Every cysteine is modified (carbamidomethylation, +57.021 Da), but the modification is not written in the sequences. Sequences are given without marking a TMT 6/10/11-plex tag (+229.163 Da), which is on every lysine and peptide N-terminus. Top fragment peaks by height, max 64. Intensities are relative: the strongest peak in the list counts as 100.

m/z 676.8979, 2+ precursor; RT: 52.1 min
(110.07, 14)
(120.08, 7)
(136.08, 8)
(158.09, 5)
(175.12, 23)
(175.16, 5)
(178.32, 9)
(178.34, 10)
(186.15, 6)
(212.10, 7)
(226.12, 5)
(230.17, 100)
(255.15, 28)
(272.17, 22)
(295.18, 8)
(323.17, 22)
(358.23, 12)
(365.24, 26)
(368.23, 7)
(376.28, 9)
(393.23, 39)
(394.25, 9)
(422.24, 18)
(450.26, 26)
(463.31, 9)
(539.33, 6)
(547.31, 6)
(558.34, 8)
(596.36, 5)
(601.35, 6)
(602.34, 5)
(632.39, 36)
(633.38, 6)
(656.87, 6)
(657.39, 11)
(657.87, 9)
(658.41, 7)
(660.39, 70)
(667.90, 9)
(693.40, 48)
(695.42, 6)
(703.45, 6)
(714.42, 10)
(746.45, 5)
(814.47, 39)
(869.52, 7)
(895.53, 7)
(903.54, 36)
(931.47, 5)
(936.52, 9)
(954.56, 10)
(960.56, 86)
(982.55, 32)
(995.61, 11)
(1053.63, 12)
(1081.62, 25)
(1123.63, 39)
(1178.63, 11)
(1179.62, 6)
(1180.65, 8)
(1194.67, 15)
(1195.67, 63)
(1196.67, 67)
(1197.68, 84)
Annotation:
175.12	y1
272.17	y2
539.33	y5
596.36	y6
693.40	y7
903.54	y9
960.56	y10
393.23	b1
450.26	b2
547.31	b3
660.39	b4
814.47	b6
982.55	b8
1081.62	b9
158.09	y1-NH3
255.15	y2-NH3
365.24	a1
632.39	a4
954.56	a8
1053.63	a9
667.90	precursor-H2O++
226.12	int(GPA)
323.17	int(PGPA)
422.24	int(PGPAV)
136.08	imm. Y
230.17	whole tag
Peptide call: YGPLPGPAVPR (prob. 0.99)
Modified residues: only the fixed ones | Formula: C61[13C]4H102N15[15N]O15 | Monoisotopic mass: 1351.7815 Da | Precursor mass error: -0.2 ppm | Backbone bonds with an ion: 9 of 10 | Source protein: Protein transport protein Sec16A (SEC16A, O15027) | Protein positions: 489-499 | Taxon: Homo sapiens | Neutral mass: 1351.781 Da | Order taken from the database: P7-A8

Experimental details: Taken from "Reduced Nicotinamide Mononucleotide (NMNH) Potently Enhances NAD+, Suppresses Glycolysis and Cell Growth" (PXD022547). The sample under study is from Homo sapiens. Conditions of this sample: material: cultured cells. The sample was digested using trypsin. The peptide ions were fragmented by HCD; the mass spectrometer was Orbitrap Fusion Lumos.